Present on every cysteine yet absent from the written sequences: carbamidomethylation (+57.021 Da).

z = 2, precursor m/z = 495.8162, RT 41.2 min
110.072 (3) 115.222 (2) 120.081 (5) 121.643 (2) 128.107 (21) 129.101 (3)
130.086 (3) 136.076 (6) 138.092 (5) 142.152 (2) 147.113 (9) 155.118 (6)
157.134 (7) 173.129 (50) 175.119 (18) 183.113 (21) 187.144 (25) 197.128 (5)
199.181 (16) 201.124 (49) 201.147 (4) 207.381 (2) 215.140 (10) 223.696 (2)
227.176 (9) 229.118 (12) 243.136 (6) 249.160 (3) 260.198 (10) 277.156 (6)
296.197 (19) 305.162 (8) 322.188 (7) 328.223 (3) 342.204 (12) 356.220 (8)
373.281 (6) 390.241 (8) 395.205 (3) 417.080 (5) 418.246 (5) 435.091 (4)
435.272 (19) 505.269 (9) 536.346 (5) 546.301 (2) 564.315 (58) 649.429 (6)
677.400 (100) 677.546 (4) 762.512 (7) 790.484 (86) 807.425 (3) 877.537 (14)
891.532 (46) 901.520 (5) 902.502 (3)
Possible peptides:
1. IDLLYILK: tentative
2. LDLLYIIK: tentative
Leucine and isoleucine cannot be told apart here.
Measured neutral mass: 989.618 Da
Ion assignments (top candidate): y1 +K = 147.113 | y2 +L = 260.198 | y3 +I = 373.281 | y4 +Y = 536.346 | y5 +L = 649.429 | y6 +L = 762.512 | y7 +D = 877.537 | b2 +ID = 229.118 | b3 +L = 342.204 | y1-H2O = 129.101 | y1-NH3 = 130.086 | a2 = 201.124 | imm(Y) = 136.076
Probable second peptide in the scan: VTILELFR (2+), giving y1 = 175.119 | y2 = 322.188 | y3 = 435.272 | y4 = 564.315 | y5 = 677.400 | y6 = 790.484 | y7 = 891.532

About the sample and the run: Recorded for this sample: organism: Plasmodium falciparum; strain: NF54; extract: streptavidin pull-down of biotinylated proteins; method: nanoLC-MS/MS Orbitrap Exploris 480 DDA positive mode. enzyme=trypsin. Fragmentation by HCD.